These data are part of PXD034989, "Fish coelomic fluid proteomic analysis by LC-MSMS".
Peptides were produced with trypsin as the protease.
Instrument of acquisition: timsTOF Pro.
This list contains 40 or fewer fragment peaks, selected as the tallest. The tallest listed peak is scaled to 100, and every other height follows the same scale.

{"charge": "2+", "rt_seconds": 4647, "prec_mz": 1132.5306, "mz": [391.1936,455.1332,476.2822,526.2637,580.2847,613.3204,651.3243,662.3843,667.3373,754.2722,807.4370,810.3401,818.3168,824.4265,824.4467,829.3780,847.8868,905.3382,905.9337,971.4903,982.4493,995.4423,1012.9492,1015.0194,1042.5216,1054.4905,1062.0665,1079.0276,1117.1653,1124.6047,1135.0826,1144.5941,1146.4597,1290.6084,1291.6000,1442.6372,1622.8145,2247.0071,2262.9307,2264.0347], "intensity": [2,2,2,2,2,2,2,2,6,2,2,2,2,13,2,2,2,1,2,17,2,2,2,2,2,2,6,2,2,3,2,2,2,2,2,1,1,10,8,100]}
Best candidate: IYINYC[+57.0215]FM[+15.9949]TAFPNPASNPK
ID confidence: highly likely, 90%
Runners-up: none close
Precursor mass error: +1.1 ppm | Backbone bonds with an ion: 6 of 18 | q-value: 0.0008 | Source protein: Zona pellucida glycoprotein 3c (zp3c, A0A8C9XZZ0) | Measured neutral mass: 2263.047 Da | Order taken from the database: I1-Y5, C6-F7, M8-T9, P12-N13, P14-K19
Ion assignments:
613.3204  y6+
667.3373  b5+
810.3401  b6-NH3+
824.4265  y8+
971.4903  y9+
1042.5216  y10+
1290.6084  y12+
2264.0347  p+